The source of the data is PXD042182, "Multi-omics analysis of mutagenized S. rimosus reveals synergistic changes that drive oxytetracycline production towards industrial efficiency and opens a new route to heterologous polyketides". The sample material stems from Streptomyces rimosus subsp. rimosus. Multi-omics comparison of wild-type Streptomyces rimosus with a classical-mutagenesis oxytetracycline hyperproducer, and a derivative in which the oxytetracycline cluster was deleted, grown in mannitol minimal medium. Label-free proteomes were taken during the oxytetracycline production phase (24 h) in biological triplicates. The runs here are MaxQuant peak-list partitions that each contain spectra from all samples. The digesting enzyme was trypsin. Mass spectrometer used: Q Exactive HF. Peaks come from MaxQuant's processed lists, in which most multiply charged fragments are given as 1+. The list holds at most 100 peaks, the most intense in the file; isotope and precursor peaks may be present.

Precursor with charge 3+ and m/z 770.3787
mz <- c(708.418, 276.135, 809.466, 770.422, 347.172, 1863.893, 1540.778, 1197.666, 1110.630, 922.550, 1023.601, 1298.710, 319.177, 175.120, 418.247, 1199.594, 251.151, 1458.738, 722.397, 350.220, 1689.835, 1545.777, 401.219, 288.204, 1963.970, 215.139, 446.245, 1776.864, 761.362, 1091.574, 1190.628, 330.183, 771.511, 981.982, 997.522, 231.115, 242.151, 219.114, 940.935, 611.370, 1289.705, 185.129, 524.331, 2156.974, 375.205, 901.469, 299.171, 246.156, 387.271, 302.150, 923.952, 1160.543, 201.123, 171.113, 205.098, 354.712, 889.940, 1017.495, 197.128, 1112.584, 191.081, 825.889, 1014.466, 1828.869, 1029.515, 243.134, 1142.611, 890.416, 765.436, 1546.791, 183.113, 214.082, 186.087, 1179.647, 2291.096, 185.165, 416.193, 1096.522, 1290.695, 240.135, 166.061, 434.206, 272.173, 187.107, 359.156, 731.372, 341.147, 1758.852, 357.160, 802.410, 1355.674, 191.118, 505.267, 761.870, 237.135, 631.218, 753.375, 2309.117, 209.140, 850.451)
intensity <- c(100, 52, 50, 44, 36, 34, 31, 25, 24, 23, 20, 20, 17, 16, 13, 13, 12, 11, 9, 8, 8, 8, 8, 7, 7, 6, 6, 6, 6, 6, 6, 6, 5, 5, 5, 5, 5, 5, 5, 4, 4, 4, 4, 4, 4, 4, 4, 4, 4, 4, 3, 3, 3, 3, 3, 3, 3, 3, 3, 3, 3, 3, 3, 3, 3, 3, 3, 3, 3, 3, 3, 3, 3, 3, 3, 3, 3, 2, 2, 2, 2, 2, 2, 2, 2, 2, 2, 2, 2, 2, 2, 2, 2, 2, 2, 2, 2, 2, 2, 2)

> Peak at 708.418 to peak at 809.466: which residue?
Gap: 101.048 | Match: threonine (T) | Residue mass: 101.048

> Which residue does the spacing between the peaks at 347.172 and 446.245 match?
Measured gap 99.073 versus residue mass 99.068: a match to valine (V).

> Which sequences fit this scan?
AGFAVSSGSSC[Carbamidomethyl]TSSTLTPSHVLR
Probability: 0.99

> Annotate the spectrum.
| m/z | ion |
|---|---|
| 175.12 | y1 |
| 288.20 | y2 |
| 387.27 | y3 |
| 524.33 | y4 |
| 611.37 | y5 |
| 708.42 | y6 |
| 354.71 | y6 2+ |
| 809.47 | y7 |
| 922.55 | y8 |
| 1023.60 | y9 |
| 1110.63 | y10 |
| 1197.67 | y11 |
| 1298.71 | y12 |
| 1458.74 | y13 |
| 1545.78 | y14 |
| 1689.84 | y16 |
| 1776.86 | y17 |
| 1863.89 | y18 |
| 981.98 | y19 2+ |
| 1017.50 | y20 2+ |
| 276.14 | b3 |
| 347.17 | b4 |
| 446.25 | b5 |
| 1179.65 | y11-H2O |
| 1758.85 | y17-H2O |
| 319.18 | a4 |
| 418.25 | a5 |
| 2309.12 | p |
| 171.11 | internal AV |
| 187.11 | internal VS |
| 191.12 | internal FA-CO |
| 197.13 | internal TL-H2O |
| 205.10 | internal GF |
| 209.14 | internal HV-CO |
| 215.14 | internal TL |
| 219.11 | internal FA |
| 237.14 | internal HV |
| 350.22 | internal HVL |
| 375.21 | internal GFAV |
| 1546.79 | y14 isotope |